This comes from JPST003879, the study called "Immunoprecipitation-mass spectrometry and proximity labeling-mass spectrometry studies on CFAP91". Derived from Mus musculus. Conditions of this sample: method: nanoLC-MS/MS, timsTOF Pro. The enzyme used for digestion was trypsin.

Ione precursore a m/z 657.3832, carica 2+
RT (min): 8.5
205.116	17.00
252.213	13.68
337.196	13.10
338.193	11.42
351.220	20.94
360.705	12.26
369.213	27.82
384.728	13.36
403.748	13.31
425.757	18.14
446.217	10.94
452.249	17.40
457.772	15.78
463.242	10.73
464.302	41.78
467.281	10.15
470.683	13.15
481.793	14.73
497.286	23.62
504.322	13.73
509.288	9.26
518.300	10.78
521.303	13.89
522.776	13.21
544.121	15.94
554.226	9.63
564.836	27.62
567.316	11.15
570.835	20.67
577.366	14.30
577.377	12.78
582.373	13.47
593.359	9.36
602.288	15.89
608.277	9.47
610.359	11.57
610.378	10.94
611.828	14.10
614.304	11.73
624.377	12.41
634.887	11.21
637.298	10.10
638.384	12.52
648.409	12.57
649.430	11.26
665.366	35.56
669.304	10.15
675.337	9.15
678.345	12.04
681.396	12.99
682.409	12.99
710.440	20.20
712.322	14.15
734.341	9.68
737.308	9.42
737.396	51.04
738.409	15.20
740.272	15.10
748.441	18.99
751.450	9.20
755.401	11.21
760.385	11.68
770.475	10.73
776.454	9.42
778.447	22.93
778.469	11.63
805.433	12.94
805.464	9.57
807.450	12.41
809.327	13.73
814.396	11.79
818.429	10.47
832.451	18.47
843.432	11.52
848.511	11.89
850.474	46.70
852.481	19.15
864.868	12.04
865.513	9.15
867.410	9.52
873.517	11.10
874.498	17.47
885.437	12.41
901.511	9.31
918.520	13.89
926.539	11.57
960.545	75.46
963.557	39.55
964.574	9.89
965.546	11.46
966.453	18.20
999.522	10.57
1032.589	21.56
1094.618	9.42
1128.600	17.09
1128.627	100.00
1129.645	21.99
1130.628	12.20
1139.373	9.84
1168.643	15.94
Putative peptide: (cam)-KPAPSQALLFGK
Est. probability: 50%
Close rivals: K(cam)PAPSQALLFGK (40%)
Annotation (top candidate):
577.37: y5
648.41: y6
737.40: b7
776.45: y7
832.45: b8-18
850.47: b8
960.55: y9
963.56: b9
1128.63: y11